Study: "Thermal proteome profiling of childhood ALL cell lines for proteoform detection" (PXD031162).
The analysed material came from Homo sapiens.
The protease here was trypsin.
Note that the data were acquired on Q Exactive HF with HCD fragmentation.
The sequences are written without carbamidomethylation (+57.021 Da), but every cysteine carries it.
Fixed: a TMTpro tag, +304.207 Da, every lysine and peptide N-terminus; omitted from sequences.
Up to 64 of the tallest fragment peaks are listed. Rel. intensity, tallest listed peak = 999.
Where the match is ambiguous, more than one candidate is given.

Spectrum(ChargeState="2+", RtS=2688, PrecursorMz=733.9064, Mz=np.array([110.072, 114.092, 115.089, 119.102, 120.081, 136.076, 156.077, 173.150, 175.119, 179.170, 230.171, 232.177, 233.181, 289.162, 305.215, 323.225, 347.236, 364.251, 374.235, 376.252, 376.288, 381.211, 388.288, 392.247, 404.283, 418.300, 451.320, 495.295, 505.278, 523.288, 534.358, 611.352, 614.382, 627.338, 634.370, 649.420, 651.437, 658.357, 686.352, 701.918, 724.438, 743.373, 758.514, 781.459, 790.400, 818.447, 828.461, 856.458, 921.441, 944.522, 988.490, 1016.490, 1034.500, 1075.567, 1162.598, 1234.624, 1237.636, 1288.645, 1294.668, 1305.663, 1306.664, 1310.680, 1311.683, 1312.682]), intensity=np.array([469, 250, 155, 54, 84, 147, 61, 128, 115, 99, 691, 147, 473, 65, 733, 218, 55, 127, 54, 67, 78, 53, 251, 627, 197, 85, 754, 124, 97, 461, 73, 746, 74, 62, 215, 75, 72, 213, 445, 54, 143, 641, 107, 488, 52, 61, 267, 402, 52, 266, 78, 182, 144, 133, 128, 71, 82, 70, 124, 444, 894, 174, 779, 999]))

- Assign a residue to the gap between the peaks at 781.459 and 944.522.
  The match is tyrosine (Y): gap 163.063, residue mass 163.063.

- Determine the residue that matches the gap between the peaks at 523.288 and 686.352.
  Here the gap is 163.064, a match for tyrosine (Y) with its residue mass of 163.063.

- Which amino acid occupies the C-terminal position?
  Lysine (K)

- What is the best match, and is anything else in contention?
  SMYGICK
Probability correct: 99%
Other contenders: none

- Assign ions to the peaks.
  451.320,y1
611.352,y2
305.215,whole tag
743.373,b4
392.247,b1
781.459,y4
523.288,b2
686.352,b3
856.458,b5
828.461,a5
944.522,y5
658.357,a3
1016.490,b6
136.076,Y immonium
724.438,y3
1075.567,y6
364.251,a1
495.295,a2
505.278,b2-H2O
988.490,a6

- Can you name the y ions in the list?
  y1, y2, y3, y4, y5 and y6.